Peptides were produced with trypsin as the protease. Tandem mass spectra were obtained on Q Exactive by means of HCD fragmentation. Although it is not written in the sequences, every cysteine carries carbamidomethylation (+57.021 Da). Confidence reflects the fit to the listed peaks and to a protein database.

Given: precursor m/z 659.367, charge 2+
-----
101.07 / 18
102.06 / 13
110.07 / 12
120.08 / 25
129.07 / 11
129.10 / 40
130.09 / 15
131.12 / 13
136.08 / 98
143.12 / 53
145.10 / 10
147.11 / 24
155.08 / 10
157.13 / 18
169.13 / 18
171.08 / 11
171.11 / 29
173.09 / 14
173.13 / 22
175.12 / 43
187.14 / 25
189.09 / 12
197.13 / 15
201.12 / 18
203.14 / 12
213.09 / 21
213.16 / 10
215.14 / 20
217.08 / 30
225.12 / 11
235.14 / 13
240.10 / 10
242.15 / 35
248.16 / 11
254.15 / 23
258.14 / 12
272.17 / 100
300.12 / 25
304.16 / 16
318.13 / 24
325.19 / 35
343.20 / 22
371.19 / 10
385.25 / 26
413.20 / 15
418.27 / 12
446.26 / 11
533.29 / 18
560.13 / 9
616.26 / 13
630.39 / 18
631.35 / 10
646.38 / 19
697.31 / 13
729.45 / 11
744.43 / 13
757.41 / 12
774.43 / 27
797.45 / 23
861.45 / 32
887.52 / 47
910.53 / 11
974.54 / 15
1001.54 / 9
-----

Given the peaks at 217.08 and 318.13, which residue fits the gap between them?
They sit 101.05 apart, and that matches threonine (T) (residue mass 101.05).

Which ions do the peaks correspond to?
[(147.11, "y1"), (248.16, "y2"), (418.27, "y4"), (533.29, "y5"), (646.38, "y6"), (774.43, "y7"), (887.52, "y8"), (217.08, "b2"), (318.13, "b3"), (129.10, "y1-H2O"), (130.09, "y1-NH3"), (757.41, "y7-NH3"), (300.12, "b3-H2O"), (413.20, "b4-H2O"), (189.09, "a2"), (101.07, "imm Q")]

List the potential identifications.
1. TDTILQLDGLTK | almost certain

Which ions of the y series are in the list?
y1, y2, y4, y5, y6, y7 and y8.

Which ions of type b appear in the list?
b2 and b3.